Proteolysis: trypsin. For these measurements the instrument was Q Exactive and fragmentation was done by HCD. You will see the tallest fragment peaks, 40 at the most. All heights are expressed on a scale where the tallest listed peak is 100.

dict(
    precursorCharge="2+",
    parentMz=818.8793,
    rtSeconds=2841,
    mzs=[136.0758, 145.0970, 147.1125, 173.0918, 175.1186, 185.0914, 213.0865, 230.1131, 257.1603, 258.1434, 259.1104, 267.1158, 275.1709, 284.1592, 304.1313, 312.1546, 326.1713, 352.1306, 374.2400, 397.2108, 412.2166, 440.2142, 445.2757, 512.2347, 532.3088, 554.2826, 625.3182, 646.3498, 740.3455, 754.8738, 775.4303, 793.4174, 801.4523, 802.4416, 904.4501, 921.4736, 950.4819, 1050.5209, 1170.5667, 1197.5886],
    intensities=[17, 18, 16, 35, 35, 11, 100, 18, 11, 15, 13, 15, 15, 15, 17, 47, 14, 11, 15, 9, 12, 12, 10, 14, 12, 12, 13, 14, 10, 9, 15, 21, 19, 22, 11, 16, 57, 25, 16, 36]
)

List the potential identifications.
TAMYGYPIDIDSYK (high)

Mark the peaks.
immonium Y at 136.0758, a2 at 145.0970, y1 at 147.1125, b2 at 173.0918, b3 at 304.1313, PID internal at 326.1713, MYG internal at 352.1306, y3 at 397.2108, y4 at 512.2347, PIDID internal at 554.2826, y5 at 625.3182, y6 at 740.3455, y8 at 950.4819, y10 at 1170.5667